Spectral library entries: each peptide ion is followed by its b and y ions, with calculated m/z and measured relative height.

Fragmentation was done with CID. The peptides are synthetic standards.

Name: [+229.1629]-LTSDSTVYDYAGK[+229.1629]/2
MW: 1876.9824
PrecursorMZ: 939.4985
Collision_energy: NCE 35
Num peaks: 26
343.2543 11 b1
376.2757 12 y1
433.2972 21 y2
444.3019 11 b2
473.2476 1 y6++
504.3343 11 y3
531.3340 7 b3
616.8217 1 y9++
646.3609 76 b4
667.3976 100 y4
733.3929 10 b5
768.3750 2 y12++
782.4246 17 y5
834.4406 27 b6
945.4879 15 y6
1044.5563 14 y7
1096.5724 11 b8
1145.6040 10 y8
1211.5994 83 b9
1232.6360 66 y9
1347.6630 5 y10
1374.6626 11 b10
1434.6949 15 y11
1445.6997 12 b11
1502.7212 8 b12
1535.7427 19 y12

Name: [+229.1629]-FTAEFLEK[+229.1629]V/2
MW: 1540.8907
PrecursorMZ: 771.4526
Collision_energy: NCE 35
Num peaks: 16
377.2386 21 b1
475.3441 39 y2
478.2863 15 b2
549.3234 14 b3
583.3369 1 y8++
604.3867 22 y3
678.3660 44 b4
712.9131 100 b8++
717.4708 23 y4
825.4344 21 b5
864.5392 36 y5
938.5185 21 b6
993.5818 19 y6
1064.6189 22 y7
1067.5610 34 b7
1165.6666 34 y8

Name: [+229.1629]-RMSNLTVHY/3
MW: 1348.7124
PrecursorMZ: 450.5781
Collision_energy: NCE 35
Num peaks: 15
182.0812 12 y1
302.6756 2 b3++
319.1401 8 y2
359.6970 4 b4++
416.2390 3 b5++
417.2112 2 y7++
418.2085 3 y3
466.7629 22 b6++
516.2971 100 b7++
517.3118 50 b2
519.2562 2 y4
584.8265 60 b8++
718.3868 7 b4
932.5185 2 b6
1031.5869 3 b7

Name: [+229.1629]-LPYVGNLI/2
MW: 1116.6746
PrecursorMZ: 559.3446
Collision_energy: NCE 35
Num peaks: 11
245.1860 6 y2
343.2543 28 b1
359.2289 6 y3
416.2504 22 y4
440.3070 6 b2
515.3188 100 y5
603.3704 56 b3
702.4388 50 b4
775.4349 17 y7
873.5032 67 b6
986.5872 11 b7

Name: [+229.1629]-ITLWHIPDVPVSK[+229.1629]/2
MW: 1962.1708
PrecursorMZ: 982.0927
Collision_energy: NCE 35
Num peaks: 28
343.2543 5 b1
376.2757 6 y1
437.2658 2 y6++
444.3019 10 b2
463.3078 16 y2
557.3860 26 b3
562.3762 2 y3
652.8818 1 b9++
659.4290 49 y4
743.4653 42 b4
750.9424 1 b11++
758.4974 58 y5
760.4454 2 y11++
810.9692 2 y12++
873.5243 7 y6
880.5242 100 b5
970.5771 74 y7
993.6083 53 b6
1083.6611 25 y8
1090.6610 1 b7
1205.6880 26 b8
1220.7201 28 y9
1304.7565 13 b9
1406.7993 12 y10
1500.8776 3 b11
1519.8834 2 y11
1587.9097 1 b12
1620.9312 3 y12

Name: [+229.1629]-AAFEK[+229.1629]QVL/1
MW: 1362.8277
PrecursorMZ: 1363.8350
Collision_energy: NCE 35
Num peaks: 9
519.3129 3 b3
648.3555 9 b4
716.4868 15 y4
845.5294 6 y5
992.5978 10 y6
1005.6133 39 b5
1063.6349 18 y7
1133.6719 100 b6
1232.7404 92 b7

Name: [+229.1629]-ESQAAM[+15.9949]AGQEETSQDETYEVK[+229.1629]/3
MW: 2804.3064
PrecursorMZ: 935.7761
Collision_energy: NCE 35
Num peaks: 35
359.2128 12 b1
376.2757 100 y1
446.2448 4 b2
475.3441 44 y2
556.7873 4 y7++
574.3034 20 b3
604.3867 60 y3
620.8166 4 y8++
645.3405 24 b4
664.3326 16 y9++
716.3776 32 b5
767.4501 48 y4
779.3777 12 y11++
843.8990 12 y12++
863.4130 60 b6
868.4977 28 y5
907.9283 32 y13++
971.9576 4 y15++
991.4716 12 b8
997.5403 24 y6
1045.4753 8 y16++
1080.9939 8 y17++
1112.5673 28 y7
1116.5125 4 y18++
1119.5302 32 b9
1180.5417 8 y19++
1224.0577 8 y20++
1240.6259 16 y8
1248.5728 20 b10
1327.6578 12 y9
1377.6154 16 b11
1428.7056 8 y10
1478.6631 20 b12
1565.6951 4 b13
1693.7537 4 b14

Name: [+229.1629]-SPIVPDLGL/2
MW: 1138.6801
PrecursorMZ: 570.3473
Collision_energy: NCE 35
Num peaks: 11
189.1234 1 y2
302.2074 1 y3
317.2022 1 b1
514.2871 84 y5
527.3391 7 b3
613.3555 5 y6
626.4075 100 b4
823.4924 2 y8
838.4872 9 b6
951.5712 5 b7
1008.5927 3 b8

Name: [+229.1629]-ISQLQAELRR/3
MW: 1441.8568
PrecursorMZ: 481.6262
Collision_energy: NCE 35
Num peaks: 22
175.1190 21 y1
222.6557 28 y3++
287.1770 2 y4++
322.6956 7 y5++
331.2201 2 y2
343.2543 8 b1
386.7249 6 y6++
430.2863 9 b2
443.2669 6 y7++
444.3041 8 y3
507.2962 2 y8++
550.8122 22 y9++
558.3448 73 b3
573.3467 7 y4
634.8798 82 b9++
644.3839 100 y5
671.4290 29 b4
772.4424 3 y6
799.4875 8 b5
870.5247 3 b6
999.5672 13 b7
1112.6512 3 b8

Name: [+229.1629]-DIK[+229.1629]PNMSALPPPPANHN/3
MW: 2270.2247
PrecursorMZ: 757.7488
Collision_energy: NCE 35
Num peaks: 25
270.1197 1 y2
345.1971 5 b1
408.2732 2 b3++
422.2090 3 y8++
514.2696 2 y10++
552.2525 1 y5
579.3413 3 b6++
623.3058 6 y12++
649.3052 7 y6
658.3759 27 b8++
714.9179 100 b9++
728.8537 5 y14++
746.3580 11 y7
763.4443 3 b10++
811.9706 2 b11++
815.5391 2 b3
843.4108 23 y8
860.4970 1 b12++
909.0234 4 b13++
944.5420 2 b14++
956.4948 2 y9
964.0247 1 y16++
1001.5634 7 b15++
1359.6473 1 y13
1428.8285 7 b9

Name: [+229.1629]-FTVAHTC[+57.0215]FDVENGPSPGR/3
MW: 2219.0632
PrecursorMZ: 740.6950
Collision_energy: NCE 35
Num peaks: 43
329.1932 19 y3
377.2386 8 b1
393.2290 21 b5++
416.2252 7 y4
443.7528 47 b6++
456.7303 2 y9++
478.2863 17 b2
513.2780 30 y5
514.2438 27 y10++
523.7682 27 b7++
570.2994 50 y6
577.3547 32 b3
587.7780 2 y11++
597.3024 20 b8++
648.3918 88 b4
654.8159 100 b9++
667.7933 18 y12++
684.3423 67 y7
704.3500 42 b10++
718.3171 6 y13++
768.8713 62 b11++
785.4507 47 b5
786.8466 22 y14++
813.3849 68 y8
822.3652 7 y15++
825.8928 43 b12++
854.4036 37 b13++
871.8994 3 y16++
886.4984 10 b6
902.9299 5 b14++
912.4534 63 y9
922.4232 7 y17++
946.4459 22 b15++
994.9724 4 b16++
1023.4830 19 b17++
1027.4803 44 y10
1046.5291 4 b7
1174.5487 37 y11
1193.5975 1 b8
1308.6244 4 b9
1334.5793 22 y12
1407.6929 1 b10
1435.6271 13 y13

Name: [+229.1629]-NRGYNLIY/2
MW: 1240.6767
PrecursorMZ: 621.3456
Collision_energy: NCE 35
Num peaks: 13
182.0812 2 y1
295.1652 3 y2
360.7032 2 b4++
417.7246 22 b5++
474.2667 63 b6++
500.3142 4 b2
522.2922 5 y4
530.8087 100 b7++
720.3990 1 b4
834.4420 4 b5
898.4781 1 y7
947.5260 19 b6
1060.6101 4 b7

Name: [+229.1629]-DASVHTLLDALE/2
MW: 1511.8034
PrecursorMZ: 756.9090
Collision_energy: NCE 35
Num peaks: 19
420.7243 7 b6++
477.2663 9 b7++
503.2663 1 b3
505.7795 2 y9++
533.8083 9 b8++
560.2926 1 y5
584.8140 2 y11++
591.3218 51 b9++
602.3347 4 b4
626.8404 100 b10++
673.3767 2 y6
683.3824 45 b11++
739.3936 13 b5
774.4244 2 y7
840.4413 3 b6
911.4833 2 y8
953.5254 4 b7
1010.5517 6 y9
1066.6094 2 b8

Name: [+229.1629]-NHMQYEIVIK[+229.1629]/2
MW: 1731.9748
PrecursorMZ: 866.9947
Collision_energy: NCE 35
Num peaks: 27
344.2131 17 b1
376.2757 100 y1
415.7811 2 y5++
452.2209 4 b5++
481.2720 40 b2
489.3598 60 y2
497.3127 1 y6++
516.7421 16 b6++
561.3420 3 y7++
573.2842 11 b7++
588.4282 58 y3
612.3126 42 b3
622.8184 6 b8++
679.3604 4 b9++
695.3917 16 y9++
701.5123 53 y4
740.3711 58 b4
830.5549 42 y5
903.4344 20 b5
993.6182 48 y6
1032.4771 46 b6
1121.6768 43 y7
1145.5610 53 b7
1244.6295 62 b8
1252.7173 32 y8
1357.7136 41 b9
1389.7761 20 y9